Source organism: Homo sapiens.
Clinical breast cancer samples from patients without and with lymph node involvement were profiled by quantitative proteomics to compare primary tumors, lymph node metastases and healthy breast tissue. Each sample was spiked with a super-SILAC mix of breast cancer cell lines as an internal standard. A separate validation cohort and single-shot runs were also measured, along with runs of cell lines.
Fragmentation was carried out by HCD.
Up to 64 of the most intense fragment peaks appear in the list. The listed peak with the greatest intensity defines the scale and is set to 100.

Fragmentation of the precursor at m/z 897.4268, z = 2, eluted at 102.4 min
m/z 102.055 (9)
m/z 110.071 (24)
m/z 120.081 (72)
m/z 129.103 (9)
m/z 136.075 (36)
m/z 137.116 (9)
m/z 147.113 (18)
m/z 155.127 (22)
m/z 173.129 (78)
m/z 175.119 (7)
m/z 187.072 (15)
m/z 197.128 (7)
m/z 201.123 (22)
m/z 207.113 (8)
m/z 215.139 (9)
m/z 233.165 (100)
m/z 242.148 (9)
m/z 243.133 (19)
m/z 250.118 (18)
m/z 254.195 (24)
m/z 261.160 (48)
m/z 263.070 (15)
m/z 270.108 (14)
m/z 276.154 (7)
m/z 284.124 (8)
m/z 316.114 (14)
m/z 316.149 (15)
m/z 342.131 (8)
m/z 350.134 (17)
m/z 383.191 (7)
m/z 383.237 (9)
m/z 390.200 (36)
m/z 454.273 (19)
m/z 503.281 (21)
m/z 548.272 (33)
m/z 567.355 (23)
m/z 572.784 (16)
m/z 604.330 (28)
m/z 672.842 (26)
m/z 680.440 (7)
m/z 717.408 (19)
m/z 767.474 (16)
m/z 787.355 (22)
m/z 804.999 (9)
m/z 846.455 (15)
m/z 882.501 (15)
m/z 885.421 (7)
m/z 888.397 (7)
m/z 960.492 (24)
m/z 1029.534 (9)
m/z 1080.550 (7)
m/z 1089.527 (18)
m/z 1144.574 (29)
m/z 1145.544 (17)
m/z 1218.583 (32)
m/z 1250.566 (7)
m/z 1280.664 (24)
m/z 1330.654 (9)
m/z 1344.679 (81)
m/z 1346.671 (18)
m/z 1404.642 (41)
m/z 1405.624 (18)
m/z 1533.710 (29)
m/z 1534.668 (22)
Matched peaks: 147.113 y1 +K; 276.154 y2 +E; 503.281 y4 +LN; 604.330 y5 +T; 717.408 y6 +L; 846.455 y7 +E; 960.492 y8 +N; 1089.527 y9 +E; 1218.583 y10 +E; 1533.710 y13 +EGE; 261.160 b2 +FL; 390.200 b3 +E; 1404.642 b12; 129.103 y1-H2O; 233.165 a2; 316.114 EGE internal; 102.055 imm E; 120.081 imm F
What it could be:
1. FLEGEEENELTLNEK (almost certain, 99%)
Calculated monoisotopic mass: 1792.8367 Da
Backbone bonds with an ion: 12 of 14
Order not shown by the fragments: F1-L2, G4-E5